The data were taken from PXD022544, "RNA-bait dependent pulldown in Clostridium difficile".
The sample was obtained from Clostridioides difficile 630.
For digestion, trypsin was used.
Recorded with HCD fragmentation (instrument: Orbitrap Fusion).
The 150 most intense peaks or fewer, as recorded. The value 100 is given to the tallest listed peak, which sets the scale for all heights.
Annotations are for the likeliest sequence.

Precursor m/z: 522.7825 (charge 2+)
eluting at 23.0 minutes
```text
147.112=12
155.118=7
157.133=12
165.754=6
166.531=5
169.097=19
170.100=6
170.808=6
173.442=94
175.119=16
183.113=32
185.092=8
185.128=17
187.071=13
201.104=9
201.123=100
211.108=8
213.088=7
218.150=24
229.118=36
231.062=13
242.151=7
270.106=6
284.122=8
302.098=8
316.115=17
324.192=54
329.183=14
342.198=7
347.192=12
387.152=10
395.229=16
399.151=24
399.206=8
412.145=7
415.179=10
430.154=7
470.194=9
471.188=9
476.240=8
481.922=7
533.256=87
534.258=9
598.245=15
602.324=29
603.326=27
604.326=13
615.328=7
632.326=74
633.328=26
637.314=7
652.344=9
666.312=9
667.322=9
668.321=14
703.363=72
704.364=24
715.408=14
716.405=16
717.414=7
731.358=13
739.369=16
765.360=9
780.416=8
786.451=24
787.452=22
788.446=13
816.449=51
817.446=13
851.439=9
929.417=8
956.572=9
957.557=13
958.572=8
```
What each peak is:
mz,ion
147.112,y_1
157.133,internal-LA-CO
185.128,internal-LA
187.071,internal-GE
201.123,a_2
211.108,b_2-H2O
218.150,y_2
229.118,b_2
316.115,internal-GEE
324.192,b_3-H2O
329.183,y_3-H2O
342.198,b_3
347.192,y_3
387.152,internal-GEEA
395.229,b_4-H2O
415.179,internal-VGEE
476.240,y_4
533.256,y_5
534.258,y_5 isotope
632.326,y_6
633.328,y_6 isotope
703.363,y_7
704.364,y_7 isotope
816.449,y_8
817.446,y_8 isotope
Possible identities:
  EVLAVGEEAK (0.99)
Calculated monoisotopic mass: 1043.5499 Da | Explained intensity: 53% | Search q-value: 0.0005 | Source protein: Cell shape-determining protein MreB (mreB2, Q18B05) | Measured neutral mass: 1043.550 Da | Residues whose order the peaks leave open: E1-V2